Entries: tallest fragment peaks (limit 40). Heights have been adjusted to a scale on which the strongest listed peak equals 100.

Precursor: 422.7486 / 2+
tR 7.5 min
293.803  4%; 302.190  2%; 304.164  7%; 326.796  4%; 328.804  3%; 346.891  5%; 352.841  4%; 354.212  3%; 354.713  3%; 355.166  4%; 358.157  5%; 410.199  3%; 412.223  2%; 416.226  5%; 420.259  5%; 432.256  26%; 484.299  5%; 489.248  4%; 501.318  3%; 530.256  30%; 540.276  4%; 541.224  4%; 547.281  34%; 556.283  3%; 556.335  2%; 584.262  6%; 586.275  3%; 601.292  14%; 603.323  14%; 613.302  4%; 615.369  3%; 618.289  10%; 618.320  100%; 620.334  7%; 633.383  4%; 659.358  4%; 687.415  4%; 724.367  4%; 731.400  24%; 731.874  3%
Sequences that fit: {"LLADKER": "99%"}
Chemical formula: C36H65N11O12; Theoretical neutral mass: 843.4814 Da; Precursor error: +1.5 ppm; Explained intensity: 62%; Precursor neutral mass: 843.483 Da; Order not shown by the fragments: E6-R7
Assignments: y5 at 618.320, y4 at 547.281, y4-NH3 at 530.256, y3 at 432.256, y6 at 731.400, y5-NH3 at 601.292, y2 at 304.164

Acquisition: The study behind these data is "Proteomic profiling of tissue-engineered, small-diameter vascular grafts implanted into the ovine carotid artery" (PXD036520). The material is from Ovis aries. Enzyme used for proteolysis: trypsin. Spectra from timsTOF Pro.